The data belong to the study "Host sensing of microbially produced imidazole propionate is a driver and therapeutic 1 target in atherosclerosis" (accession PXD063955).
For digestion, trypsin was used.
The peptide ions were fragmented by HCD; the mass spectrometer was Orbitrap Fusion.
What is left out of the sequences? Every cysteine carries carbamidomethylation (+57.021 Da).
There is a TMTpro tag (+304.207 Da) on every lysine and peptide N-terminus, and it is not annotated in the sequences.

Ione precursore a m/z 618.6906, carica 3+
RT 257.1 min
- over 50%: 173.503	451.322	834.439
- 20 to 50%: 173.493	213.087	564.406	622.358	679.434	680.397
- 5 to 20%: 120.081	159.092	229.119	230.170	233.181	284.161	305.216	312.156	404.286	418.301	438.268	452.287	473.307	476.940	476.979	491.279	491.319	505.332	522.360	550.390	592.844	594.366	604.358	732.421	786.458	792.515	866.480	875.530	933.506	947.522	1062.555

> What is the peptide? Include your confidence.
1. VSMPDVELN(deam)LK: 99%

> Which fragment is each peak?
213.09: internal PD
229.12: internal VE
305.22: whole tag
312.16: internal PDV
404.29: b(1)
451.32: y(1)
473.31: b(2)-H2O
491.32: b(2)
564.41: y(2)
594.37: a(3)
622.36: b(3)
679.43: y(3)
792.52: y(4)
834.44: b(5)
933.51: b(6)
1062.56: b(7)

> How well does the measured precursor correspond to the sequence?
Calculation gives m/z 618.6895, hence an error of +1.9 ppm.